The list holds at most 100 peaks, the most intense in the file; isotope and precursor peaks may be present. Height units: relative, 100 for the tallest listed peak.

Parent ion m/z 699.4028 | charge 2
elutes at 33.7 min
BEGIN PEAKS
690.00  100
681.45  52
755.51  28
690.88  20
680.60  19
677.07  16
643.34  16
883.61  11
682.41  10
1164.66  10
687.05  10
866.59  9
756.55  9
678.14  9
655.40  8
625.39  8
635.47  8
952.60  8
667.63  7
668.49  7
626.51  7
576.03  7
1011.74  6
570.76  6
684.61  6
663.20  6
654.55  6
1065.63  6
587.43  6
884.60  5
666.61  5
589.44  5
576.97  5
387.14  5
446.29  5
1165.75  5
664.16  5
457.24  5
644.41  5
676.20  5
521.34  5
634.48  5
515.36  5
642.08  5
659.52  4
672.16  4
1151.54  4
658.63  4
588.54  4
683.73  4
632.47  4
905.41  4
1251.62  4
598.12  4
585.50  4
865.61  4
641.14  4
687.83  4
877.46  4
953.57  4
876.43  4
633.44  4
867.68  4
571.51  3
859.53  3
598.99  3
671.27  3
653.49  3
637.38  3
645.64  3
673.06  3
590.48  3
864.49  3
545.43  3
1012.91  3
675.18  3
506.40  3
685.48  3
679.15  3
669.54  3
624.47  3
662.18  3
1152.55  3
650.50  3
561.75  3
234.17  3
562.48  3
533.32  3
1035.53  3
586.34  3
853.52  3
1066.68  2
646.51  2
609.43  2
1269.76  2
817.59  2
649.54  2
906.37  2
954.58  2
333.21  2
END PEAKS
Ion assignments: 234.17 [y(2) +SK] | 333.21 [y(3) +V] | 446.29 [y(4) +L] | 545.43 [y(5) +V] | 755.51 [y(7) +PI] | 883.61 [y(8) +Q] | 1011.74 [y(9) +K] | 1269.76 [y(11) +EE] | 387.14 [b(4)] | 515.36 [b(5) +K] | 643.34 [b(6) +Q] | 853.52 [b(8) +PI] | 952.60 [b(9) +V] | 1065.63 [b(10) +L] | 1164.66 [b(11) +V] | 865.61 [y(8)-H2O] | 866.59 [y(8)-NH3] | 625.39 [b(6)-H2O] | 690.00 [precursor-H2O^2] | 644.41 [b(6) 13C] | 756.55 [y(7) 13C] | 867.68 [y(8)-NH3 13C] | 884.60 [y(8) 13C] | 953.57 [b(9) 13C] | 1012.91 [y(9) 13C] | 1066.68 [b(10) 13C] | 1165.75 [b(11) 13C]
Rank 1: AGEEKQPIVLVSK (confidence 99%)
Modified residues: none; Monoisotopic mass: 1396.7926 Da; Cleavages seen: 8 of 12; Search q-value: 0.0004; Protein: Cell surface protein cwp19 (cwp19, Q183K2); Protein positions: 549-561; Protein's organism: Clostridioides difficile; Neutral mass: 1396.791 Da

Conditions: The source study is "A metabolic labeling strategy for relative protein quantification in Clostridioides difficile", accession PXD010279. Sample source (organism): Clostridioides difficile 630. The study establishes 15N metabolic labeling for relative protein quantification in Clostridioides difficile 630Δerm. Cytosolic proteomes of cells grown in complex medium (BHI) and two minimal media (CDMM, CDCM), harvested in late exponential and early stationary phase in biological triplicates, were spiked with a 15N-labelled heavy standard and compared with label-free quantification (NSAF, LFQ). Sample details: strain: 630Δerm; material: cells; extract: cytosolic protein fraction; medium: brain heart infusion (BHI) complex medium; time: early stationary phase; internal standard: 15N-labelled cells grown on 15N-CDCM. Proteins were proteolysed with trypsin. Spectra were acquired by CID fragmentation; the instrument was LTQ Orbitrap Velos. Fragments were measured at unit resolution, so match them within 0.5 m/z.